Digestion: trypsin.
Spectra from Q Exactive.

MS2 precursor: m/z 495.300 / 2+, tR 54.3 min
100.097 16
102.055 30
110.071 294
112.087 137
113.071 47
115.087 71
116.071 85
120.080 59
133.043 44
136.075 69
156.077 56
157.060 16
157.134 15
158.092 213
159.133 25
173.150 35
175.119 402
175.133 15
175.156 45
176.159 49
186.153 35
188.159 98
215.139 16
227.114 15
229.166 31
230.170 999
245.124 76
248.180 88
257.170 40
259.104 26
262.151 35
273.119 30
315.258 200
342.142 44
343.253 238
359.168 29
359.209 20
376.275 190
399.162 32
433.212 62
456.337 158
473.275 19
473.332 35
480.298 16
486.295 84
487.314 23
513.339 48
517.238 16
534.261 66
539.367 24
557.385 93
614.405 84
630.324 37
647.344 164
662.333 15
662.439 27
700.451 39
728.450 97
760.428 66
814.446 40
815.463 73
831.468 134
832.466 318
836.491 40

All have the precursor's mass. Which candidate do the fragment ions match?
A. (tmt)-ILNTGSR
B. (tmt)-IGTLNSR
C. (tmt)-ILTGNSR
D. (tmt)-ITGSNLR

(tmt)-ILTGNSR (C). Matched b and y ions by option: 7 for A, 6 for B, 10 for C and 3 for D.

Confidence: 0.99
Annotated peaks: cleaved tag (230.170), y1 (175.119), b1 (343.253), y1-NH3 (158.092), a1 (315.258), y6 (647.344), b2 (456.337), imm R-NH3 (112.087), b5 (728.450), b3 (557.385), precursor-H2O^2+ (486.295), b4 (614.405), y2-NH3 (245.124), y5 (534.261), y4 (433.212), a5 (700.451), y6-NH3 (630.324), y2 (262.151), TGN internal (273.119), y3-NH3 (359.168), GNS internal (259.104), y5-NH3 (517.238)